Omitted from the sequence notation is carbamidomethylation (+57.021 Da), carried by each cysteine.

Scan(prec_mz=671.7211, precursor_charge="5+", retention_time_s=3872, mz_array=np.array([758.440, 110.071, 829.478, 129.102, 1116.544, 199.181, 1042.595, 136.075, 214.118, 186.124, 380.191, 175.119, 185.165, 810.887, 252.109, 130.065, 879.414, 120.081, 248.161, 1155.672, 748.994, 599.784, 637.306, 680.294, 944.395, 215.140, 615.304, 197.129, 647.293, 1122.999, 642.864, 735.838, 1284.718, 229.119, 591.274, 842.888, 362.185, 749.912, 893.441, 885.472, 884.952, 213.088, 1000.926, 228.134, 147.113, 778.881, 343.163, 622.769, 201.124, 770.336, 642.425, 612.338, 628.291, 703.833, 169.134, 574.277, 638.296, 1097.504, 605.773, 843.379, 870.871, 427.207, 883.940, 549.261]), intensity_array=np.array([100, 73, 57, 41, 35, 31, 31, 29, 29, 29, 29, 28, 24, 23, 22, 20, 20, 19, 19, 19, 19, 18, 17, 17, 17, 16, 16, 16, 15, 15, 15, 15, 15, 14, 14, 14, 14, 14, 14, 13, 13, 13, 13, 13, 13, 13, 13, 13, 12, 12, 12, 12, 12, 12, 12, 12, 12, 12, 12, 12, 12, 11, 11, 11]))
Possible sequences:
1. ELHPVLKNPDDPDTVDVIM(ox)HM(ox)LDRDHDR (90%)
Modified residues: oxidation on M19 and oxidation on M21
Calculated monoisotopic mass: 3353.5769 Da
Precursor mass error: -2.3 ppm
Matched intensity: 21%
Cleavages seen: 7 of 27
Protein: Filaggrin-2 (FLG2, Q5D862)
Order not shown by the fragments: E1-H3, P4-V15, I18-M19, H20-D25, H26-D27
Ion assignments: 175.12 y1, 427.21 y3, 605.77 y9++, 735.84 y11++, 842.89 y13++, 380.19 b3, 893.44 b16++, 703.83 y11-CH4SO++, 810.89 y13-CH4SO++, 1097.50 y18-H2O++, 362.19 b3-H2O, 215.14 a2, 110.07 immonium H

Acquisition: Sample origin: Homo sapiens. Recorded for this sample: material: urine; method: Orbitrap Exploris 480, FAIMS 3 compensation voltages, 180 min gradient. For digestion, trypsin was used. Dissociation method: HCD.